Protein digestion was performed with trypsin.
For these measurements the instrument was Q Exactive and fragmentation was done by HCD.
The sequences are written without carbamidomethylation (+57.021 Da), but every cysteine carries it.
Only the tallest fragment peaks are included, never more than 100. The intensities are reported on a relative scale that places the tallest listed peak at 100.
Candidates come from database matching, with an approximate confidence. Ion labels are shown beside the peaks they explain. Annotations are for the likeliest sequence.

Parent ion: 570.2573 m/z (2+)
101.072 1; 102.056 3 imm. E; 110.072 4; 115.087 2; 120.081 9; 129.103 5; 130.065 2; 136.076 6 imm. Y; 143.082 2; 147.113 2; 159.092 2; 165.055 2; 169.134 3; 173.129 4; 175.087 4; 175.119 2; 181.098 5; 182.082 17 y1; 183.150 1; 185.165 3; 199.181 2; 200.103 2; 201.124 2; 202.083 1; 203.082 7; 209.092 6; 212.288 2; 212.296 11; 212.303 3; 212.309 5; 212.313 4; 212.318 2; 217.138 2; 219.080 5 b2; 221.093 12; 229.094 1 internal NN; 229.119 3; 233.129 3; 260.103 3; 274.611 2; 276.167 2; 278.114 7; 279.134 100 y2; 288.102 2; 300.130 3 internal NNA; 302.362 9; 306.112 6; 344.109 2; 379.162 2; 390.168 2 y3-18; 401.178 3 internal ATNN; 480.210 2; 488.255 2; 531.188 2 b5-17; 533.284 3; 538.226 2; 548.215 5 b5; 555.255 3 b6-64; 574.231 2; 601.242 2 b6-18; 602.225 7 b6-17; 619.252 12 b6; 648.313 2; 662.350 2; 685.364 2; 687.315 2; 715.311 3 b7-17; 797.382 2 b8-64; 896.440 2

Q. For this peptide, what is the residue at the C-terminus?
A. Tyrosine (Y)

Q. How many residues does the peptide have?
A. Residues: 10.

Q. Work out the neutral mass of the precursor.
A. From (m/z − 1.00728) × 2 we get 1138.500 Da.

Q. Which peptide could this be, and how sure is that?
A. M[Oxidation]ATNNAIEPY, secure, 99%

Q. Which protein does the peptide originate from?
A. Uncharacterized protein (Q9RDY7), residues 31 to 40.

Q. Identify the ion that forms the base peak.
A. That peak, m/z 279.134, is y2: the last 2 residues (PY), charge 1+.

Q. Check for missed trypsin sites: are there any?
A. Zero missed sites.